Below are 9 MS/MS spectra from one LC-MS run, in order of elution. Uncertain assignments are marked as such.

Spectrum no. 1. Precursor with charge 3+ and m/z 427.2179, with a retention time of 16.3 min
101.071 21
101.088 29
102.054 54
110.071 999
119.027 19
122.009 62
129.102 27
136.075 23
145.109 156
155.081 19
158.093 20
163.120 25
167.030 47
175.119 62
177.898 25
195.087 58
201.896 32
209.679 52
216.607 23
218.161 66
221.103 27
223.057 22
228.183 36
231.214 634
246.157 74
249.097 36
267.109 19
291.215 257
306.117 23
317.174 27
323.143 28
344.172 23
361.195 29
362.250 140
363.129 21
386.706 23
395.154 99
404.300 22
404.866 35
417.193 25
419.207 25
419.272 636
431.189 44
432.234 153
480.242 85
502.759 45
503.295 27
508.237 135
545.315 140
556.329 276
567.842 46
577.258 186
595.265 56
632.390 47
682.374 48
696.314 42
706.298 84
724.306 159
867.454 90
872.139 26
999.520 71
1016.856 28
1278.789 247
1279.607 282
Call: (+144.10)-TC(+45.99)LSEHGAK(+144.10)
Conf.: very strong
Formula: C47[13C]6H90N14[15N]2O16S2 | Theoretical neutral mass: 1278.6304 Da | Explained intensity: 58% | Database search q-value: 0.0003 | Neutral mass: 1278.632 Da
Marked peaks: imm(E) at 102.054 | imm(H) at 110.071 | intact tag at 145.109 | internal HG at 195.087 | a1 at 218.161 | b1 at 246.157 | internal EH-H2O at 249.097 | internal EH at 267.109 | y1 at 291.215 | y2 at 362.250 | y6++ at 386.706 | b2 at 395.154 | y3 at 419.272 | b6++ at 431.189 | a3 at 480.242 | b3 at 508.237 | y4 at 556.329 | b4-H2O at 577.258 | b4 at 595.265 | a5 at 696.314 | b5-H2O at 706.298 | b5 at 724.306

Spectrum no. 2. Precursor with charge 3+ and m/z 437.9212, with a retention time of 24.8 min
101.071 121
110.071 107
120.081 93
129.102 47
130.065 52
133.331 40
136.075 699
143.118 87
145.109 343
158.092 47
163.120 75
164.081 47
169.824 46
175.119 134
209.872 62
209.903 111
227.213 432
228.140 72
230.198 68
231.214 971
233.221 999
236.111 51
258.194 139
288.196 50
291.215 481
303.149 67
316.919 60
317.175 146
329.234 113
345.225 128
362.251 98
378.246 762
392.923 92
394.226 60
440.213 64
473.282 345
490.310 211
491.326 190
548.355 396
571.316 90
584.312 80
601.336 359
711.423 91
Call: (+144.10)-LSQQYGLSK(+144.10)
Conf.: very strong
Formula: C53[13C]6H98N14[15N]2O17 | Theoretical neutral mass: 1310.7438 Da | Explained intensity: 48% | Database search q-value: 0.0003 | Neutral mass: 1310.742 Da
Marked peaks: imm(Q) at 101.071 | imm(Y) at 136.075 | intact tag at 145.109 | a1 at 230.198 | b1 at 258.194 | y1 at 291.215 | b2 at 345.225 | y2 at 378.246 | b3 at 473.282 | y3 at 491.326 | y4 at 548.355 | b4-NH3 at 584.312 | b4 at 601.336 | y5 at 711.423

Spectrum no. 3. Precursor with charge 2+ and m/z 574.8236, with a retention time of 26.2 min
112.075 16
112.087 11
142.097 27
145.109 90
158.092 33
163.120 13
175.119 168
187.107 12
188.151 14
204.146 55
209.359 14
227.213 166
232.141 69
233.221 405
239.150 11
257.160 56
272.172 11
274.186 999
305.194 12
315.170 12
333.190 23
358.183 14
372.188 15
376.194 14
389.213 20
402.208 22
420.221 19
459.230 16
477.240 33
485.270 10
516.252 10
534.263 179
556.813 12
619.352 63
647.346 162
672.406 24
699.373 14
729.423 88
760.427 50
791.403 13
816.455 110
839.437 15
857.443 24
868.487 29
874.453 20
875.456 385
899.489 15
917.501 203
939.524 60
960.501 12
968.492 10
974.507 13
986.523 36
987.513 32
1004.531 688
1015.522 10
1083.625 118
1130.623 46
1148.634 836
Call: (+144.10)-STSGGLLDVR
Conf.: very strong
Formula: C45[13C]3H85N14[15N]O17 | Theoretical neutral mass: 1147.6319 Da | Explained intensity: 67% | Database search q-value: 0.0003 | Neutral mass: 1147.633 Da
Marked peaks: imm(R-NH3) at 112.087 | intact tag at 145.109 | y1-NH3 at 158.092 | y1 at 175.119 | a1 at 204.146 | b1 at 232.141 | y2-NH3 at 257.160 | y2 at 274.186 | a2 at 305.194 | b2 at 333.190 | y3-NH3 at 372.188 | y3 at 389.213 | b3-H2O at 402.208 | b3 at 420.221 | b4-H2O at 459.230 | b4 at 477.240 | y4-NH3 at 485.270 | b5-H2O at 516.252 | b5 at 534.263 | a6 at 619.352 | b6 at 647.346 | y6 at 672.406 | y7 at 729.423 | b7 at 760.427 | y8 at 816.455 | b8-H2O at 857.443 | b8 at 875.456 | y9-H2O at 899.489 | y9 at 917.501 | prec at 1148.634

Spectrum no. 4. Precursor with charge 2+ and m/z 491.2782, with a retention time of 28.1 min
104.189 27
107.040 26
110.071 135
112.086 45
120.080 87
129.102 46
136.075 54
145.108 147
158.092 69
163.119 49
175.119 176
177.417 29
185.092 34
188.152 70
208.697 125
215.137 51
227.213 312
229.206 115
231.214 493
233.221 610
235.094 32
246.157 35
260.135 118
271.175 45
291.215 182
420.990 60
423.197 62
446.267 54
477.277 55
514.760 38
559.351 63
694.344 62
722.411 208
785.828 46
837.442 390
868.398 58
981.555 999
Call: (+144.10)-DYITGLR
Conf.: weak
Close rivals: (+144.10)-DYLTGLR [weak]
These differ only by I and L, which have the same mass.
Neutral mass: 980.542 Da
Marked peaks under the best match: imm(R-NH3) at 112.086 | imm(Y) at 136.075 | intact tag at 145.108 | y1-NH3 at 158.092 | y1 at 175.119 | b1 at 260.135 | y2-NH3 at 271.175 | b2 at 423.197 | y4 at 446.267 | y5 at 559.351 | b5 at 694.344 | y6 at 722.411

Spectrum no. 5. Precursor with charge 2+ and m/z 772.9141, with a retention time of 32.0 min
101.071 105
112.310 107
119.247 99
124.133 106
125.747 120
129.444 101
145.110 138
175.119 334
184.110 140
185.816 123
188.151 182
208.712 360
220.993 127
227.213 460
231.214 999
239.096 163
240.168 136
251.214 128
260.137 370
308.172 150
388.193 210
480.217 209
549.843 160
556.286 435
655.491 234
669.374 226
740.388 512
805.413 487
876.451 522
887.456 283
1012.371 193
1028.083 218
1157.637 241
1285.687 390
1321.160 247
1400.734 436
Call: (+144.10)-DAGPAIAPVSYPSR
Conf.: strong
Formula: C66[13C]3H109N18[15N]O21 | Theoretical neutral mass: 1543.8116 Da | Explained intensity: 35% | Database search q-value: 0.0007 | Neutral mass: 1543.814 Da
Marked peaks: intact tag at 145.110 | y1 at 175.119 | b1 at 260.137 | b3 at 388.193 | b5 at 556.286 | b6 at 669.374 | y7 at 805.413 | y8 at 876.451 | y11 at 1157.637 | y13 at 1285.687

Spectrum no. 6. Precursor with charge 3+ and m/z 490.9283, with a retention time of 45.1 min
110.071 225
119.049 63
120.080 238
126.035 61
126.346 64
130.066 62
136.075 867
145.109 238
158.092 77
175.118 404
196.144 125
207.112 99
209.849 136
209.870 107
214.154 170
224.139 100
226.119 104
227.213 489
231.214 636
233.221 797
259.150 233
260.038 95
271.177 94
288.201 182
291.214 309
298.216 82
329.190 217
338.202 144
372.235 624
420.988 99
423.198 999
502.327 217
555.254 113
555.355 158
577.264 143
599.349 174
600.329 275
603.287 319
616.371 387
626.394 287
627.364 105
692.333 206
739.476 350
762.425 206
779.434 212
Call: (+144.10)-YDPTAYNTILR
Conf.: very strong
Formula: C64[13C]3H103N16[15N]O20 | Theoretical neutral mass: 1469.7636 Da | Explained intensity: 39% | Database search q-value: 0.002 | Neutral mass: 1469.763 Da
Marked peaks: imm(Y) at 136.075 | intact tag at 145.109 | y1-NH3 at 158.092 | y1 at 175.118 | y2-NH3 at 271.177 | y2 at 288.201 | b2 at 423.198 | y4 at 502.327 | y5-NH3 at 599.349 | b4-H2O at 603.287 | y5 at 616.371 | b5 at 692.333 | y6 at 779.434

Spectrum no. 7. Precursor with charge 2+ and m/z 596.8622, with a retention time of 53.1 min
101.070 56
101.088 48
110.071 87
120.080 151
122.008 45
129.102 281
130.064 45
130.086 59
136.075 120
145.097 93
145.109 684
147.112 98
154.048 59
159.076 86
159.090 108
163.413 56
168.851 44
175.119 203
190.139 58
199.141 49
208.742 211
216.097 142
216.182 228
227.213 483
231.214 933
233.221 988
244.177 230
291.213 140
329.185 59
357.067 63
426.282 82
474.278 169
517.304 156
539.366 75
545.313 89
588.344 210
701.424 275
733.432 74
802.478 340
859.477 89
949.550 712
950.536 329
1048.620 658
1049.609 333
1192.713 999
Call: (+144.10)-VFTLAGLTAR
Conf.: very strong
Formula: C52[13C]3H93N14[15N]O14 | Theoretical neutral mass: 1191.7097 Da | Explained intensity: 42% | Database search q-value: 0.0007 | Neutral mass: 1191.710 Da
Marked peaks: imm(F) at 120.080 | intact tag at 145.109 | y1 at 175.119 | a1 at 216.182 | b1 at 244.177 | b3-H2O at 474.278 | y5 at 517.304 | y6 at 588.344 | y7 at 701.424 | b6 at 733.432 | y8 at 802.478 | y9 at 949.550 | prec at 1192.713

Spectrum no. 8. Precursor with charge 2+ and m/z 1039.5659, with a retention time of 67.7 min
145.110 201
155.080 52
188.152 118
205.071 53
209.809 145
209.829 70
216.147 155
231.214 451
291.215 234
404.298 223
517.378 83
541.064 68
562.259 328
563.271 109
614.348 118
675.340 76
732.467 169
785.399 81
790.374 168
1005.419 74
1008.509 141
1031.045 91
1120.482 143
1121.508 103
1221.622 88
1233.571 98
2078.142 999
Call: (+144.10)-ASSGDLDNTDIISQILK(+144.10)
Conf.: very strong
Formula: C83[13C]6H152N22[15N]2O32 | Theoretical neutral mass: 2077.1146 Da | Explained intensity: 45% | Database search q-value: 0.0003 | Neutral mass: 2077.117 Da
Marked peaks: intact tag at 145.110 | a1 at 188.152 | b1 at 216.147 | y1 at 291.215 | y2 at 404.298 | y3 at 517.378 | b5 at 562.259 | b6 at 675.340 | y5 at 732.467 | b7 at 790.374 | prec-NH3++ at 1031.045 | b10 at 1120.482 | b11 at 1233.571

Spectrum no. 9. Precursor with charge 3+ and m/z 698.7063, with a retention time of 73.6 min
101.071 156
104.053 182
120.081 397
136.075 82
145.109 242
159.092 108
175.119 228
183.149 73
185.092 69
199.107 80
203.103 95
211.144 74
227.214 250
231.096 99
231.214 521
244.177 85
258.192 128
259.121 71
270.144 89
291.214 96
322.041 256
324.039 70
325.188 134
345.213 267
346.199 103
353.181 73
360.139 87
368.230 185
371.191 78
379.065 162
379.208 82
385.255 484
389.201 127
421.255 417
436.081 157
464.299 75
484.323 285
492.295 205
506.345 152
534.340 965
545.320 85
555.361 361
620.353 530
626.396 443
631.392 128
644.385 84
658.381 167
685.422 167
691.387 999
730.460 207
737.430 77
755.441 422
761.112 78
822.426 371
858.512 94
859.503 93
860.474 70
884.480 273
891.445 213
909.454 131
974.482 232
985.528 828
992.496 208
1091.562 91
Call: (+144.10)-SFLQAMSTVTEEAAVPLR
Conf.: very strong
Formula: C89[13C]3H152N23[15N]O29S | Theoretical neutral mass: 2093.0949 Da | Explained intensity: 59% | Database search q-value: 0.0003 | Neutral mass: 2093.097 Da
Marked peaks: imm(Q) at 101.071 | imm(M) at 104.053 | imm(F) at 120.081 | intact tag at 145.109 | y1 at 175.119 | internal PL-CO at 183.149 | internal TE-CO at 203.103 | internal PL at 211.144 | internal TE at 231.096 | internal TEE at 360.139 | y3-NH3 at 368.230 | internal EAAV at 371.191 | b2 at 379.208 | y3 at 385.255 | internal STVT at 389.201 | a3 at 464.299 | y4 at 484.323 | b3 at 492.295 | y5 at 555.361 | b4 at 620.353 | y6 at 626.396 | b5 at 691.387 | y7-H2O at 737.430 | y7 at 755.441 | b6 at 822.426 | y8 at 884.480 | b7-H2O at 891.445 | b7 at 909.454 | y9 at 985.528 | b8-H2O at 992.496 | b9-H2O at 1091.562

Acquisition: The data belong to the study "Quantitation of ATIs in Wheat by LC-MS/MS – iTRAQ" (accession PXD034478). Organisms in this study: Triticum aestivum and Triticum turgidum subsp. durum. Flour extracted with 50% 1-propanol/Tris/DTT (total extractable protein), acetone precipitation, trypsin digestion, iTRAQ 4-plex labelling, high-pH RP fractionation into 12 fractions, nanoLC on PepMap C18 with Q Exactive HF DDA. The sample: material: wholemeal flour (grain); extract: total extractable protein (50% 1-propanol, Tris-HCl, DTT), tryptic peptides; itraq mix: control cultivar (114, 116) and ATI-silenced line (115, 117). Protease used: trypsin. The instrument in this experiment was Q Exactive HF.